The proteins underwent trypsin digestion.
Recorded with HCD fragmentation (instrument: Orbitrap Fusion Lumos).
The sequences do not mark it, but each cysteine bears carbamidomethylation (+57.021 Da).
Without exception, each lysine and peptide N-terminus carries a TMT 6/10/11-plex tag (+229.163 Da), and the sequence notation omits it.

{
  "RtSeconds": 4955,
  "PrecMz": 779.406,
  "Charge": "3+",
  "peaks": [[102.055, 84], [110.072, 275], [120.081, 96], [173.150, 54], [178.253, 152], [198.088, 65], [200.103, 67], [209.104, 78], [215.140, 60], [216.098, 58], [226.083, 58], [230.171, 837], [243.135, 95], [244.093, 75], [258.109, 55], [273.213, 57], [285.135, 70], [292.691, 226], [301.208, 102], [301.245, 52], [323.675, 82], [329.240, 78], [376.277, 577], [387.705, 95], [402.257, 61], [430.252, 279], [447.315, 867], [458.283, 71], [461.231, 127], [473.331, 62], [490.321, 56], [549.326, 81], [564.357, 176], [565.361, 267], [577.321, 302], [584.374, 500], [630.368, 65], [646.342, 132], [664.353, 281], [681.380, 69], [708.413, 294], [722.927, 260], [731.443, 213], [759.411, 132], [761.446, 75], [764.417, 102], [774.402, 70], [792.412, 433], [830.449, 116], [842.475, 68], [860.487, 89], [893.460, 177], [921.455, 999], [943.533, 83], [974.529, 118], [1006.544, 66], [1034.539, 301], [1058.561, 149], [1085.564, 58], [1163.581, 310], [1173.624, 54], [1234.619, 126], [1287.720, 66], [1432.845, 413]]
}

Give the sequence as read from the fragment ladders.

Since the precursor at m/z 779.406 has charge 3+, its neutral mass is 2335.196 Da.

y ladder as read from the C-terminus, with water plus a proton (19.018) as the base:
y1 376.277: +357.259 = K(+229.16)
y2 447.315: +71.038 = A
y3 584.374: +137.059 = H
y4 731.443: +147.069 = F
y5 860.487: +129.044 = E
y6 974.529: +114.042 = N
y8 1173.624: +199.095 = a gap (could be A + Q, in either order)
Spacing between the final y ion and MH+: 1162.58 = a gap, left open

b series, reading in from the N-terminus, initial value a proton (1.007):
b1 301.208: +300.201 = A with the terminal +229.16
b2 430.252: +129.044 = E
b3 577.321: +147.069 = F
b4 664.353: +87.032 = S
b5 792.412: +128.059 = Q
b6 921.455: +129.043 = E
b7 1034.539: +113.084 = L/I
b8 1163.581: +129.042 = E
b9 1234.619: +71.038 = A

Between the cleavages of b 1234.619 and y 974.529, by the precursor mass: 128.06 = Q

It matches AEFSQELEAQNEFHAK, which is 2335.185 Da by calculation. Caveat: nothing in these steps tells L from I.

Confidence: secure
Peak assignments:
921.455 → b6
447.315 → y2
230.171 → intact tag
376.277 → y1
584.374 → y3
792.412 → b5
1163.581 → b8
577.321 → b3
1034.539 → b7
664.353 → b4
430.252 → b2
110.072 → Imm-H
292.691 → y3++
731.443 → y4
893.460 → a6
646.342 → b4-H2O
1234.619 → b9
974.529 → y6
764.417 → a5
301.208 → b1
120.081 → Imm-F
243.135 → int. EL
860.487 → y5
102.055 → Imm-E
549.326 → a3
209.104 → int. HA
244.093 → int. NE
285.135 → int. FH
774.402 → b5-H2O
842.475 → y5-H2O
200.103 → int. AQ
1006.544 → a7
198.088 → int. SQ-H2O
402.257 → a2
215.140 → int. EL-CO
216.098 → int. SQ
1085.564 → y7-NH3
226.083 → int. NE-H2O
273.213 → a1
258.109 → int. QE
1173.624 → y8